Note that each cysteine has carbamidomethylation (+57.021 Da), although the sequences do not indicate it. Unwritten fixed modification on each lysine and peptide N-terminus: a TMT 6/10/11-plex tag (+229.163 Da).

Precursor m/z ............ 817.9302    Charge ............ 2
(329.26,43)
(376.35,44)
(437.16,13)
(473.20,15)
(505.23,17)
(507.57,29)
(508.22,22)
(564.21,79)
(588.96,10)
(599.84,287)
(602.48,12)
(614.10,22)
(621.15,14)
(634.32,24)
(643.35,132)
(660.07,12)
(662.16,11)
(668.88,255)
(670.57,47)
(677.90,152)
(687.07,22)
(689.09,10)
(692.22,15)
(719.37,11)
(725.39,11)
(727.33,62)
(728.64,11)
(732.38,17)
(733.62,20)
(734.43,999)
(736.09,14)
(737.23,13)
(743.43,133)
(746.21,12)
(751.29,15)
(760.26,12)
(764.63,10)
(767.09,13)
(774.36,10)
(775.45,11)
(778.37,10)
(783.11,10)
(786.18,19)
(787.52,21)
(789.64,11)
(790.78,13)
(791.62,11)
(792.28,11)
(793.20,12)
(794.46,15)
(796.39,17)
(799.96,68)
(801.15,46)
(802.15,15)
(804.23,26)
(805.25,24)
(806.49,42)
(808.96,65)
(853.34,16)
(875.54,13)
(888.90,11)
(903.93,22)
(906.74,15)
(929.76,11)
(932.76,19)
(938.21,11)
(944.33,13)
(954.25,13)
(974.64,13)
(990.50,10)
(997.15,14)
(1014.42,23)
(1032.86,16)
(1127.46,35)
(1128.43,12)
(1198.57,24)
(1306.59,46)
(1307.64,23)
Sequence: VPSTEAEALASSLM
Match confidence: 90%
Mods: only the fixed ones
Monoisotopic mass: 1633.8436 Da
Precursor mass error: +1.4 ppm
Backbone bonds with an ion: 5 of 13
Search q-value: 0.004
Organism: Homo sapiens
Neutral mass: 1633.846 Da
Order taken from the database: P2-E5, A6-A8, S11-M14
Ion assignments: 743.43 b5, 808.96 precursor-H2O^2, 1306.59 y13, 329.26 b1, 1127.46 b9, 1198.57 b10, 1307.64 y13 13C, 1014.42 b8, 508.22 y5, 1128.43 b9 13C

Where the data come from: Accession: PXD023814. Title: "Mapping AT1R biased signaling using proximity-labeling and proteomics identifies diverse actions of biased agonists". In terms of species, the sample is from Homo sapiens. Experimental condition: material: cells (streptavidin-enriched proximity-labeled proteins); genotype: doxycycline-inducible AT1R-APEX overexpression; extract: biotin-streptavidin enrichment; method: TMT multiplexed labeling, Orbitrap. The digestion used trypsin. Method used for fragmentation: CID. Fragments were measured at unit resolution, so match them within 0.5 m/z.